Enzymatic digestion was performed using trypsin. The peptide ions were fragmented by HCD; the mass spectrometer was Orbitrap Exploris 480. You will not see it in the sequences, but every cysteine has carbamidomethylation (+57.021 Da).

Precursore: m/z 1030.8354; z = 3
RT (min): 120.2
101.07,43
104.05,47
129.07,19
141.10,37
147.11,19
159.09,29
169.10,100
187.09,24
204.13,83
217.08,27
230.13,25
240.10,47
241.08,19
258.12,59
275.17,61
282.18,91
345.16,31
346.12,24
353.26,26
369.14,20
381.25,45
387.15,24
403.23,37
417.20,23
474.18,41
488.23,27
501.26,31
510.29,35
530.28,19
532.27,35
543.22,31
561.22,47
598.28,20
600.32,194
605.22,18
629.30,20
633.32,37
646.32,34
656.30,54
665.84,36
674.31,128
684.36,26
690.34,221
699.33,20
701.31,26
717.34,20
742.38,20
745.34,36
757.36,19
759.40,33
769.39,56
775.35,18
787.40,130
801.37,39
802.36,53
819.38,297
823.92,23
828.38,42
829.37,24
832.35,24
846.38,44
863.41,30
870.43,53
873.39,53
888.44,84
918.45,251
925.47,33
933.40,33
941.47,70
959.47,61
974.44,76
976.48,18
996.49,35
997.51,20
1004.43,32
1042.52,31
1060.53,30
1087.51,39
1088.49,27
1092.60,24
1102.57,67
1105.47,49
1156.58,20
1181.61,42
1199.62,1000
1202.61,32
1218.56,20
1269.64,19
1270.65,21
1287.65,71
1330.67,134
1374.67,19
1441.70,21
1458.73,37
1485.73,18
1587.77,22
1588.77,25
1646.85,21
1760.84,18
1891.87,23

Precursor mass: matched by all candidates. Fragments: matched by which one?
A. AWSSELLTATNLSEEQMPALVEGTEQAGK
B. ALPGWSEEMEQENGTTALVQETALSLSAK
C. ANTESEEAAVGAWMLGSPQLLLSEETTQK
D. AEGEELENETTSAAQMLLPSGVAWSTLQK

Best fit: A
The b and y ion matches total 27 for A, 2 for B, 2 for C and 3 for D.

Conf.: confident, 99%
Assigned peaks: imm(Q) 101.07; imm(M) 104.05; int. AG 129.07; int. PA-CO 141.10; y(1)+ 147.11; imm(W) 159.09; int. PA 169.10; y(2)+ 204.13; int. SE 217.08; a(2)+ 230.13; b(2)+ 258.12; y(3)+ 275.17; int. PAL 282.18; b(3)+ 345.16; int. EEQ-H2O 369.14; int. PALV 381.25; int. EEQ 387.15; y(4)+ 403.23; int. SSEL 417.20; int. SEEQ 474.18; int. PALVE 510.29; y(5)+ 532.27; b(5)-H2O+ 543.22; b(5)+ 561.22; y(12)++ 600.32; y(6)+ 633.32; a(6)+ 646.32; b(6)-H2O+ 656.30; y(13)++ 665.84; b(6)+ 674.31; y(7)+ 690.34; a(7)+ 759.40; b(7)-H2O+ 769.39; b(7)+ 787.40; y(8)-H2O+ 801.37; y(8)-NH3+ 802.36; y(8)+ 819.38; b(8)-H2O+ 870.43; b(8)+ 888.44; y(9)+ 918.45; b(9)-H2O+ 941.47; b(9)+ 959.47; b(10)-H2O+ 1042.52; b(10)+ 1060.53; y(11)+ 1102.57; y(12)-H2O+ 1181.61; y(12)+ 1199.62; b(12)-H2O+ 1269.64; b(12)-H2O+ isotope 1270.65; b(12)+ 1287.65; y(13)+ 1330.67; y(14)-NH3+ 1441.70; y(14)+ 1458.73; b(14)-H2O+ 1485.73; y(15)+ 1587.77; y(15)+ isotope 1588.77; b(16)+ 1760.84; b(17)+ 1891.87